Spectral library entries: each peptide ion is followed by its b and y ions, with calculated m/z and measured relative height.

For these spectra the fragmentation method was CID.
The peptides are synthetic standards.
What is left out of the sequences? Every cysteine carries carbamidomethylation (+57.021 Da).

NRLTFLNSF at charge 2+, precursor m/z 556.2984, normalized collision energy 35
<pre>
166.0863 / 10 (y1)
243.1452 / 1 (b4++)
253.1183 / 25 (y2)
271.1513 / 8 (b2)
367.1612 / 22 (y3)
373.2214 / 2 (b6++)
384.2354 / 10 (b3)
430.2429 / 3 (b7++)
473.7589 / 100 (b8++)
480.2453 / 19 (y4)
485.2831 / 34 (b4)
499.2769 / 2 (y8++)
627.3137 / 24 (y5)
632.3515 / 32 (b5)
728.3614 / 7 (y6)
745.4355 / 57 (b6)
841.4454 / 9 (y7)
859.4785 / 45 (b7)
946.5105 / 26 (b8)
997.5466 / 1 (y8)
</pre>

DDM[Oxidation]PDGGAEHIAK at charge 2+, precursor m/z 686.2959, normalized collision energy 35
<pre>
218.1499 / 3 (y2)
231.0612 / 2 (b2)
331.2340 / 3 (y3)
363.2007 / 1 (y7++)
378.0966 / 24 (b3)
449.2249 / 1 (y9++)
468.2929 / 8 (y4)
475.1493 / 2 (b4)
497.7513 / 12 (y10++)
571.2690 / 60 (y11++)
590.1763 / 11 (b5)
597.3355 / 8 (y5)
613.2432 / 4 (b12++)
628.7824 / 22 (y12++)
647.1978 / 5 (b6)
668.3726 / 22 (y6)
704.2192 / 1 (b7)
725.3940 / 8 (y7)
775.2563 / 1 (b8)
782.4155 / 29 (y8)
897.4424 / 7 (y9)
904.2989 / 4 (b9)
994.4952 / 100 (y10)
1041.3578 / 4 (b10)
1154.4419 / 10 (b11)
1225.4790 / 9 (b12)
</pre>

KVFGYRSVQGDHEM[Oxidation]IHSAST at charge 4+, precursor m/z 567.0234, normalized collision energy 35
<pre>
188.1232 / 1 (b3++)
207.0975 / 5 (y2)
228.1707 / 3 (b2)
251.1465 / 1 (b6+++)
278.1347 / 1 (y3)
280.1572 / 1 (b7+++)
298.1656 / 1 (b5++)
308.1585 / 1 (y6++)
313.1800 / 1 (b8+++)
343.4870 / 1 (y9+++)
365.1667 / 2 (y4)
375.2391 / 1 (b3)
376.2161 / 1 (b6++)
400.8365 / 1 (y11+++)
413.2156 / 1 (b11+++)
419.7321 / 2 (b7++)
432.2605 / 1 (b4)
443.5227 / 1 (y12+++)
446.1975 / 3 (y8++)
458.9019 / 3 (b12+++)
469.2664 / 6 (b8++)
476.5455 / 11 (y13+++)
502.2256 / 13 (y5)
505.5562 / 3 (y14+++)
514.7269 / 6 (y9++)
533.2957 / 100 (b9++)
550.9280 / 23 (b14+++)
572.2404 / 1 (y10++)
588.6226 / 3 (b15+++)
595.3239 / 1 (b5)
600.7511 / 1 (y11++)
615.3097 / 3 (y6)
619.3198 / 25 (b11++)
679.9743 / 93 (y18+++)
686.9987 / 51 (b18+++)
687.8493 / 40 (b12++)
716.0093 / 23 (b19+++)
751.4250 / 1 (b6)
752.3706 / 1 (b13++)
757.8306 / 1 (y14++)
762.3451 / 3 (y7)
825.8883 / 2 (b14++)
838.4570 / 1 (b7)
882.4303 / 6 (b15++)
891.3876 / 3 (y8)
917.4128 / 1 (y16++)
937.5254 / 1 (b8)
945.9236 / 1 (y17++)
950.9598 / 3 (b16++)
994.4758 / 1 (b17++)
1019.4578 / 1 (y18++)
1028.4465 / 1 (y9)
1065.5840 / 1 (b9)
1073.5104 / 1 (b19++)
1122.6055 / 1 (b10)
1200.4950 / 1 (y11)
1237.6324 / 1 (b11)
1328.5536 / 1 (y12)
1763.8534 / 1 (b15)
</pre>

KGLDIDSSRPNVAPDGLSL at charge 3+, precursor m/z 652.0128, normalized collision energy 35
<pre>
186.1237 / 1 (b2)
219.1339 / 7 (y2)
264.1630 / 1 (b5++)
299.2078 / 1 (b3)
332.2180 / 1 (y3)
365.1925 / 1 (b7++)
389.2395 / 1 (y4)
414.2347 / 1 (b4)
486.7591 / 3 (b9++)
504.2664 / 1 (y5)
527.3188 / 2 (b5)
535.2855 / 2 (b10++)
569.8144 / 4 (y11++)
592.3069 / 3 (b11++)
601.3192 / 16 (y6)
641.8411 / 13 (b12++)
642.3457 / 13 (b6)
672.3563 / 5 (y7)
677.3597 / 56 (b13++)
714.3599 / 1 (y14++)
725.8860 / 2 (b14++)
729.3777 / 1 (b7)
771.4247 / 4 (y8)
783.3995 / 8 (b15++)
811.9103 / 18 (b16++)
816.4098 / 1 (b8)
828.4154 / 3 (y16++)
868.4523 / 100 (b17++)
884.9574 / 2 (y17++)
885.4677 / 3 (y9)
911.9683 / 68 (b18++)
972.5109 / 1 (b9)
982.5204 / 1 (y10)
1069.5636 / 1 (b10)
1138.6215 / 1 (y11)
1183.6066 / 1 (b11)
1225.6536 / 1 (y12)
1282.6750 / 1 (b12)
1312.6855 / 1 (y13)
1353.7122 / 1 (b13)
1427.7125 / 1 (y14)
1622.8132 / 1 (b16)
</pre>

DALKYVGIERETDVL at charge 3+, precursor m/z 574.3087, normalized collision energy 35
<pre>
187.0713 / 1 (b2)
231.1703 / 2 (y2)
296.1605 / 1 (b5++)
300.1554 / 1 (b3)
346.1973 / 1 (y3)
374.2054 / 1 (b7++)
428.2504 / 1 (b4)
430.7475 / 1 (b8++)
431.2193 / 1 (y7++)
447.2449 / 1 (y4)
487.7613 / 1 (y8++)
495.2687 / 3 (b9++)
516.2720 / 2 (y9++)
565.8062 / 4 (y10++)
591.3137 / 1 (b5)
637.8406 / 1 (b11++)
647.3379 / 1 (y11++)
688.3644 / 15 (b12++)
690.3821 / 1 (b6)
711.3854 / 1 (y12++)
732.3887 / 1 (y6)
745.8779 / 33 (b13++)
747.4036 / 6 (b7)
767.9274 / 1 (y13++)
795.4121 / 100 (b14++)
803.4460 / 1 (y14++)
860.4876 / 1 (b8)
861.4312 / 1 (y7)
974.5153 / 1 (y8)
989.5302 / 1 (b9)
1031.5367 / 1 (y9)
</pre>

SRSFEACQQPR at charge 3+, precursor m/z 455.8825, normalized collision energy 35
<pre>
136.5895 / 1 (y2++)
166.0899 / 1 (b3++)
175.1190 / 4 (y1)
200.6188 / 4 (y3++)
244.1404 / 4 (b2)
264.6481 / 11 (y4++)
272.1717 / 74 (y2)
304.1454 / 7 (b5++)
331.1725 / 8 (b3)
339.6639 / 34 (b6++)
344.6634 / 50 (y5++)
380.1819 / 40 (y6++)
400.2303 / 56 (y3)
419.6793 / 98 (b7++)
444.7032 / 49 (y7++)
478.2408 / 7 (b4)
483.7085 / 57 (b8++)
518.2375 / 1 (y8++)
528.2889 / 100 (y4)
547.7378 / 71 (b9++)
561.7535 / 4 (y9++)
596.2642 / 6 (b10++)
607.2834 / 31 (b5)
639.8040 / 1 (y10++)
678.3206 / 36 (b6)
688.3195 / 22 (y5)
759.3566 / 6 (y6)
838.3512 / 9 (b7)
888.3992 / 1 (y7)
966.4098 / 2 (b8)
1094.4684 / 1 (b9)
</pre>

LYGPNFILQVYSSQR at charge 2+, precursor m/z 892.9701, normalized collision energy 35
<pre>
277.1547 / 1 (b2)
303.1775 / 2 (y2)
334.1761 / 1 (b3)
390.2096 / 11 (y3)
431.2289 / 1 (b4)
434.2196 / 1 (y7++)
477.2416 / 41 (y4)
490.7616 / 1 (y8++)
545.2719 / 3 (b5)
547.3036 / 1 (y9++)
620.8379 / 1 (y10++)
640.3049 / 74 (y5)
677.8593 / 1 (y11++)
692.3402 / 11 (b6)
726.3857 / 40 (y12++)
739.3734 / 43 (y6)
754.8964 / 92 (y13++)
805.4243 / 22 (b7)
836.4281 / 16 (y14++)
867.4319 / 59 (y7)
918.5084 / 10 (b8)
980.5160 / 100 (y8)
1046.5669 / 11 (b9)
1093.6000 / 45 (y9)
1145.6354 / 24 (b10)
1240.6685 / 18 (y10)
1308.6987 / 15 (b11)
1354.7114 / 2 (y11)
1395.7307 / 4 (b12)
1451.7642 / 4 (y12)
1482.7627 / 2 (b13)
1508.7856 / 10 (y13)
1610.8213 / 2 (b14)
</pre>

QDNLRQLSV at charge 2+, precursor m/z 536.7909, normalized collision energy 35
<pre>
205.1183 / 36 (y2)
244.0928 / 6 (b2)
314.1641 / 1 (b5++)
318.2024 / 8 (y3)
358.1357 / 4 (b3)
358.2267 / 4 (y6++)
378.1934 / 7 (b6++)
415.2481 / 1 (y7++)
434.7354 / 33 (b7++)
446.2609 / 9 (y4)
471.2198 / 7 (b4)
472.7616 / 1 (y8++)
478.2514 / 100 (b8++)
602.3621 / 27 (y5)
627.3209 / 11 (b5)
715.4461 / 6 (y6)
755.3795 / 11 (b6)
829.4890 / 18 (y7)
868.4636 / 50 (b7)
944.5160 / 2 (y8)
955.4955 / 4 (b8)
</pre>

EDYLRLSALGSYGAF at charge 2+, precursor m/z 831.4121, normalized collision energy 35
<pre>
237.1234 / 1 (y2)
245.0768 / 1 (b2)
294.1448 / 6 (y3)
408.1401 / 4 (b3)
439.2243 / 2 (b7++)
457.2082 / 15 (y4)
521.2242 / 3 (b4)
531.2849 / 2 (b9++)
544.2402 / 9 (y5)
559.7957 / 1 (b10++)
571.3036 / 1 (y11++)
601.2617 / 42 (y6)
627.8457 / 3 (y12++)
677.3253 / 11 (b5)
684.8433 / 8 (b12++)
709.3774 / 6 (y13++)
713.3541 / 9 (b13++)
714.3457 / 46 (y7)
748.8726 / 50 (b14++)
785.3828 / 29 (y8)
790.4094 / 21 (b6)
872.4149 / 11 (y9)
877.4414 / 19 (b7)
948.4785 / 36 (b8)
985.4989 / 7 (y10)
1061.5626 / 100 (b9)
1118.5841 / 16 (b10)
1141.6000 / 10 (y11)
1205.6161 / 22 (b11)
1254.6841 / 3 (y12)
1368.6794 / 18 (b12)
1417.7474 / 1 (y13)
1425.7009 / 4 (b13)
1496.7380 / 1 (b14)
</pre>

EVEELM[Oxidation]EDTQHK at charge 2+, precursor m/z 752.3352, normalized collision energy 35
<pre>
229.1183 / 2 (b2)
284.1717 / 15 (y2)
358.1609 / 8 (b3)
379.1774 / 1 (y6++)
412.2303 / 6 (y3)
452.6951 / 3 (y7++)
487.2035 / 13 (b4)
509.2371 / 15 (y8++)
513.2780 / 60 (y4)
573.7584 / 25 (y9++)
600.2875 / 17 (b5)
628.3049 / 46 (y5)
638.2797 / 85 (y10++)
679.2825 / 7 (b11++)
687.8139 / 25 (y11++)
757.3475 / 20 (y6)
876.3655 / 10 (b7)
904.3829 / 100 (y7)
991.3925 / 24 (b8)
1017.4670 / 62 (y8)
1092.4402 / 6 (b9)
1146.5095 / 34 (y9)
1220.4988 / 9 (b10)
1275.5521 / 20 (y10)
1357.5576 / 24 (b11)
1374.6206 / 1 (y11)
</pre>

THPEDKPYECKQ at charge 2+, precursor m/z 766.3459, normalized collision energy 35
<pre>
239.1139 / 23 (b2)
275.1714 / 1 (y2)
336.1666 / 1 (b3)
435.2020 / 5 (y3)
465.2092 / 2 (b4)
476.7315 / 1 (y7++)
534.2449 / 2 (y8++)
564.2446 / 3 (y4)
580.2361 / 15 (b5)
598.7662 / 1 (y9++)
629.2639 / 5 (b10++)
647.2926 / 79 (y10++)
693.3113 / 49 (b11++)
708.3311 / 9 (b6)
715.8221 / 6 (y11++)
727.3079 / 4 (y5)
805.3839 / 1 (b7)
824.3607 / 15 (y6)
952.4557 / 19 (y7)
968.4472 / 4 (b8)
1067.4827 / 6 (y8)
1097.4899 / 11 (b9)
1196.5253 / 2 (y9)
1257.5205 / 3 (b10)
1293.5780 / 100 (y10)
1385.6155 / 2 (b11)
</pre>

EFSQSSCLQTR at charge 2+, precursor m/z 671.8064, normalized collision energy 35
<pre>
276.1666 / 31 (y2)
277.1183 / 8 (b2)
364.1503 / 6 (b3)
382.6896 / 1 (y6++)
404.2252 / 52 (y3)
426.2056 / 3 (y7++)
490.2349 / 16 (y8++)
492.2089 / 10 (b4)
517.3093 / 33 (y4)
533.7509 / 70 (y9++)
579.2409 / 10 (b5)
607.2852 / 12 (y10++)
677.3399 / 24 (y5)
764.3719 / 61 (y6)
826.3036 / 5 (b7)
851.4040 / 100 (y7)
939.3876 / 8 (b8)
979.4626 / 15 (y8)
1066.4946 / 26 (y9)
1067.4463 / 25 (b9)
1168.4939 / 7 (b10)
</pre>

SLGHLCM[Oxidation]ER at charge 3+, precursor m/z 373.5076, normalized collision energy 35
<pre>
175.1190 / 1 (y1)
198.1055 / 1 (b4++)
201.1234 / 11 (b2)
226.1021 / 1 (y3++)
254.6475 / 1 (b5++)
258.1448 / 1 (b3)
304.1616 / 1 (y2)
306.1174 / 1 (y4++)
334.6629 / 1 (b6++)
362.6595 / 1 (y5++)
395.2037 / 1 (b4)
408.1806 / 1 (b7++)
431.1889 / 1 (y6++)
451.1969 / 3 (y3)
459.6996 / 100 (y7++)
472.7019 / 1 (b8++)
508.2878 / 1 (b5)
516.2417 / 9 (y8++)
611.2276 / 1 (y4)
668.3185 / 1 (b6)
724.3116 / 1 (y5)
815.3539 / 1 (b7)
</pre>

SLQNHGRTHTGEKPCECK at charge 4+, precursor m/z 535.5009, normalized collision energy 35
<pre>
154.0754 / 1 (y2++)
201.1234 / 10 (b2)
265.1403 / 1 (b7+++)
274.4597 / 1 (y6+++)
298.6120 / 1 (y4++)
307.1435 / 19 (y2)
317.4738 / 1 (y7+++)
319.1562 / 1 (b6++)
329.1819 / 3 (b3)
336.4810 / 1 (y8+++)
347.1384 / 24 (y5++)
370.1636 / 1 (y9+++)
378.1917 / 1 (b10+++)
397.1989 / 7 (b11+++)
397.2068 / 7 (b7++)
411.1859 / 3 (y6++)
415.8499 / 2 (y10+++)
436.1860 / 3 (y3)
443.2249 / 2 (b4)
447.7307 / 3 (b8++)
449.5324 / 3 (y11+++)
475.7072 / 2 (y7++)
482.9114 / 7 (b13+++)
501.5661 / 2 (y12+++)
504.2179 / 12 (y8++)
515.2623 / 6 (b14+++)
516.2601 / 20 (b9++)
520.5733 / 50 (y13+++)
554.7417 / 20 (y9++)
566.2596 / 47 (y14+++)
566.7839 / 47 (b10++)
568.6059 / 2 (b15+++)
580.2838 / 8 (b5)
596.2167 / 7 (y4)
604.2739 / 70 (y15+++)
611.6201 / 41 (b16+++)
623.2712 / 8 (y10++)
637.3052 / 3 (b6)
646.9601 / 100 (y16+++)
659.8160 / 26 (b12++)
664.9636 / 42 (b17+++)
673.7950 / 6 (y11++)
684.6548 / 7 (y17+++)
693.2695 / 26 (y5)
723.8635 / 15 (b13++)
751.8456 / 1 (y12++)
772.3898 / 1 (b14++)
780.3563 / 6 (y13++)
793.4064 / 1 (b7)
821.3644 / 2 (y6)
848.8857 / 4 (y14++)
852.4052 / 1 (b15++)
894.4540 / 1 (b8)
905.9072 / 1 (y15++)
950.4070 / 1 (y7)
1007.4285 / 1 (y8)
1031.5129 / 1 (b9)
1108.4762 / 1 (y9)
1132.5607 / 1 (b10)
1346.5828 / 1 (y11)
</pre>